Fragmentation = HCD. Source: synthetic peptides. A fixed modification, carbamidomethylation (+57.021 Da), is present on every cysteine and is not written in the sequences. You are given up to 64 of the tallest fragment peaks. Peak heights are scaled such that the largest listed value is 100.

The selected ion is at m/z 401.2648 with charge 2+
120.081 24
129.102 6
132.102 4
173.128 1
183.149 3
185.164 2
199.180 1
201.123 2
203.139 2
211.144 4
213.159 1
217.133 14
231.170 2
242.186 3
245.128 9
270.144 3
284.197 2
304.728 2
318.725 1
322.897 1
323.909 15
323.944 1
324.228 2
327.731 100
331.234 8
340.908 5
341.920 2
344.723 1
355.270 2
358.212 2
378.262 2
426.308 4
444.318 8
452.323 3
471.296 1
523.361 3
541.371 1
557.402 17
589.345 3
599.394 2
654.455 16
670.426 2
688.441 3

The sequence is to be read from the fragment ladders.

With a charge of 2+, the precursor at m/z 401.2648 amounts to 800.515 Da as a neutral molecule.

From a start of water plus a proton (19.018), the y ions read from the C-terminal end:
y1 132.102: +113.084 = L/I
y2 203.139: +71.037 = A
y3 331.234: +128.095 = K
y4 444.318: +113.084 = L/I
y5 557.402: +113.084 = L/I
y6 654.455: +97.053 = P
How far from the last y ion to MH+? 147.07 = F

b series, reading in from the N-terminus, initial value a proton (1.007):
b2 245.128: +244.121 = possibly F + P, or L/I + M (order not shown)
b3 358.212: +113.084 = L/I
b4 471.296: +113.084 = L/I
b5 599.394: +128.098 = K
b6 670.426: +71.032 = A
What is left from the last b ion to MH+ less water: 113.09 = L/I

The matching peptide is FPLIKAL; 800.516 Da is its calculated mass. The mass differences alone cannot distinguish L from I.

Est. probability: 99%
Assigned peaks: 132.102 is y1 | 203.139 is y2 | 331.234 is y3 | 444.318 is y4 | 557.402 is y5 | 654.455 is y6 | 327.731 is y6^2 | 245.128 is b2 | 358.212 is b3 | 471.296 is b4 | 599.394 is b5 | 670.426 is b6 | 426.308 is y4-H2O | 217.133 is a2 | 183.149 is int(PL-CO) | 211.144 is int(PL) | 242.186 is int(IK) | 324.228 is int(PLI) | 355.270 is int(LIK) | 452.323 is int(PLIK) | 523.361 is int(PLIKA) | 120.081 is immonium F